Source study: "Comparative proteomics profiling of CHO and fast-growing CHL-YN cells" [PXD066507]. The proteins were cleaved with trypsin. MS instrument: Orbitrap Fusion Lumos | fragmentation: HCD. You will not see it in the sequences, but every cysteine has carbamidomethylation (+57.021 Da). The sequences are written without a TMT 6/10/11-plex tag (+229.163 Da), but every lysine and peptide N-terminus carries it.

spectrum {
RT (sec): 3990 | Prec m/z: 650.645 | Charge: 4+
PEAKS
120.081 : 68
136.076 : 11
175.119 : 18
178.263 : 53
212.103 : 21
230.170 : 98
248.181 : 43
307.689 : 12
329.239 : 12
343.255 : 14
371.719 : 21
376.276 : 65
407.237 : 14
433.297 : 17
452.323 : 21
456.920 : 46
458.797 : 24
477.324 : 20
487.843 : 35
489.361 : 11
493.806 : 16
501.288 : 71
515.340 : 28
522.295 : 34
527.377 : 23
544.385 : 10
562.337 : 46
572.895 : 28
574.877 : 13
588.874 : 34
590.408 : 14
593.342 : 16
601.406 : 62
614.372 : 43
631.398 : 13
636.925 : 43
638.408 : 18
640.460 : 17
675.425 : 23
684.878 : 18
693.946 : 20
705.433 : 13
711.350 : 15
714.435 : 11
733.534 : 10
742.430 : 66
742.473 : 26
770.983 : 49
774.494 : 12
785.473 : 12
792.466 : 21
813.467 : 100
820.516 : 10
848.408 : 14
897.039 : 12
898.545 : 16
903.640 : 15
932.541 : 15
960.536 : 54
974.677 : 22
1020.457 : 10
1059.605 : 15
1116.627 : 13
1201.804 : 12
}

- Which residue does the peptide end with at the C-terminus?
  Residue: lysine (K).

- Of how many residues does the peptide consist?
  20 residues long.

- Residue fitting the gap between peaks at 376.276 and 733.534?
  Spacing 357.258 -> lysine (K) with a TMT 6/10/11-plex tag, residue mass 357.258.

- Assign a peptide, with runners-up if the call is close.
  VGDLQAFVGPNAGGIAGLKK
Chance of being right: 0.99

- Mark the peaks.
  120.081 F immonium | 212.103 int. PN | 230.170 tag ion | 329.239 b1 | 376.276 y1 | 452.323 y4 2+ | 487.843 y5 2+ | 501.288 b3 | 544.385 y6 2+ | 572.895 y7 2+ | 601.406 y8 2+ | 614.372 b4 | 636.925 y9 2+ | 693.946 y10 2+ | 714.435 a5 | 733.534 y2 | 742.430 b5 | 742.473 y11 2+ | 770.983 y12 2+ | 785.473 a6 | 813.467 b6 | 820.516 y13 2+ | 903.640 y4 | 932.541 a7 | 960.536 b7 | 974.677 y5 | 1059.605 b8 | 1116.627 b9 | 1201.804 y8

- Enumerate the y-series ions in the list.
  y1, y2, y4, y5, y6, y7, y8, y9, y10, y11, y12 and y13.

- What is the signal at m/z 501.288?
  At m/z 501.288: b3, corresponding to the first 3 residues (VGD), charge 1+.

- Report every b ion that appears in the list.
  b1, b3, b4, b5, b6, b7, b8 and b9.

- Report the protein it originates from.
  Amino acid transporter heavy chain SLC3A2 (A0A8C2QQ95), residues 161 to 180; the same sequence is also encoded elsewhere (other genes: 3).